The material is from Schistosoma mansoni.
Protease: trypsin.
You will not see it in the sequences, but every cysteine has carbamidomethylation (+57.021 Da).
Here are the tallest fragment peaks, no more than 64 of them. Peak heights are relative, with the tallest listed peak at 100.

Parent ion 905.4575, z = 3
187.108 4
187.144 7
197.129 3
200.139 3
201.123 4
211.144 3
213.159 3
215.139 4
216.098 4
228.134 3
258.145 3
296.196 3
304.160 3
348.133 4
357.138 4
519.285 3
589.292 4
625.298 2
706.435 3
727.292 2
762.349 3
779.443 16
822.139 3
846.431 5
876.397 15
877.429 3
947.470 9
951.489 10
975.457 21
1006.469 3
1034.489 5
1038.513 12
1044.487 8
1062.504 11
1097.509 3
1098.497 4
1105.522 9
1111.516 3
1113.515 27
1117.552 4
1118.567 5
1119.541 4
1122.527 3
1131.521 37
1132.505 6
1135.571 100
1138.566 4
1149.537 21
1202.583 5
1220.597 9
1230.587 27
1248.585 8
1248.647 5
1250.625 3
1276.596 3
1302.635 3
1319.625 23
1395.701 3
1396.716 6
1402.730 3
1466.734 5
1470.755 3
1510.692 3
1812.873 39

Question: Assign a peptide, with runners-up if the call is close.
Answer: TLTGHDHNVSSVAFLPSGDFLVSASR - secure, 99%

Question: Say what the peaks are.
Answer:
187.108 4 int(VS)
187.144 7 a2
197.129 3 b2-H2O
200.139 3 ?
201.123 4 ?
211.144 3 int(LP)
213.159 3 int(LV)
215.139 4 b2
216.098 4 ?
228.134 3 ?
258.145 3 int(SVA)
296.196 3 ?
304.160 3 ?
348.133 4 ?
357.138 4 int(PSGD)
519.285 3 y5
589.292 4 ?
625.298 2 b6
706.435 3 ?
727.292 2 ?
762.349 3 b7
779.443 16 y7
822.139 3 ?
846.431 5 ?
876.397 15 b8
877.429 3 y8-NH3
947.470 9 a9
951.489 10 y9
975.457 21 b9
1006.469 3 ?
1034.489 5 ?
1038.513 12 y10
1044.487 8 b10-H2O
1062.504 11 b10
1097.509 3 ?
1098.497 4 ?
1105.522 9 ?
1111.516 3 ?
1113.515 27 ?
1117.552 4 y11-H2O
1118.567 5 y11-NH3
1119.541 4 ?
1122.527 3 ?
1131.521 37 b11-H2O
1132.505 6 b11-NH3
1135.571 100 y11
1138.566 4 ?
1149.537 21 b11
1202.583 5 ?
1220.597 9 a12
1230.587 27 b12-H2O
1248.585 8 b12
1248.647 5 y12
1250.625 3 y24 2+
1276.596 3 ?
1302.635 3 ?
1319.625 23 b13
1395.701 3 y13
1396.716 6 ?
1402.730 3 ?
1466.734 5 ?
1470.755 3 ?
1510.692 3 ?
1812.873 39 ?

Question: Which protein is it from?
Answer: Lissencephaly-1 homolog (Smp_129340, C4Q0P6), residues 201 to 226 (shared; other genes: 1).

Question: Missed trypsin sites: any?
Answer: Count: 0.